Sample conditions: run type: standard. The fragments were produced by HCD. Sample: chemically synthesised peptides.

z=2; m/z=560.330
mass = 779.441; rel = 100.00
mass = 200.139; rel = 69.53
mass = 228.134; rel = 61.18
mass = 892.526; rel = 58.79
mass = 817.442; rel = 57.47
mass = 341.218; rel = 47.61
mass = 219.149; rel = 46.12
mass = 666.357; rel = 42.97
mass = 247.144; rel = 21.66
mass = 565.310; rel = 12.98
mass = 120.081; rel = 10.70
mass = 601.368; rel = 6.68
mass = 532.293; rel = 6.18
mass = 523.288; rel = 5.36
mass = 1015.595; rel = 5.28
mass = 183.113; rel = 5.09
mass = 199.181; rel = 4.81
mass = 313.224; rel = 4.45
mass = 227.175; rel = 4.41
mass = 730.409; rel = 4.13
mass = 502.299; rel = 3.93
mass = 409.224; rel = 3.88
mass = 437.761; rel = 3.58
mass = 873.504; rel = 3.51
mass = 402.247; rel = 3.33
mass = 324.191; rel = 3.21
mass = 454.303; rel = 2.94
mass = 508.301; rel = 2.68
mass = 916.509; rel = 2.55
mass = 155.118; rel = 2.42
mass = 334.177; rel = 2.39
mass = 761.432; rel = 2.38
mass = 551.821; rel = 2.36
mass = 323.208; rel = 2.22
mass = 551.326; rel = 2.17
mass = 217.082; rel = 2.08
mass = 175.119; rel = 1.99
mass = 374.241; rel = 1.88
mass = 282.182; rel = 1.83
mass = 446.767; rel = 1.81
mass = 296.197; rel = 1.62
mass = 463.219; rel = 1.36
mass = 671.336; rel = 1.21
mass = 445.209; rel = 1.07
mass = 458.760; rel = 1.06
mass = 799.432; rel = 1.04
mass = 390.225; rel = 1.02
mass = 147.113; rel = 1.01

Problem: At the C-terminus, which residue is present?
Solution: Arginine, R.

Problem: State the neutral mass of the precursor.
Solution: 1118.645 Da [(m/z − 1.00728) × 2].

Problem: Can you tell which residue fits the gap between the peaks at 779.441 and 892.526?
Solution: The gap equals 113.085 and corresponds to leucine or isoleucine (L/I), which has a residue mass of 113.084.

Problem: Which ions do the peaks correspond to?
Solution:
175.119: y1
402.247: y3
565.310: y4
666.357: y5
779.441: y6
390.225: y6^2
892.526: y7
446.767: y7^2
228.134: b2
341.218: b3
454.303: b4
761.432: y6-H2O
437.761: y7-H2O^2
323.208: b3-H2O
324.191: b3-NH3
200.139: a2
313.224: a3
551.326: precursor-H2O^2
551.821: precursor-NH3^2
199.181: internal LI-CO
227.175: internal LI

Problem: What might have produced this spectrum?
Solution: NLILTYNLR
Conf.: 0.99
Could also be: none

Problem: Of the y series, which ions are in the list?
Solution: y1, y3, y4, y5, y6 and y7.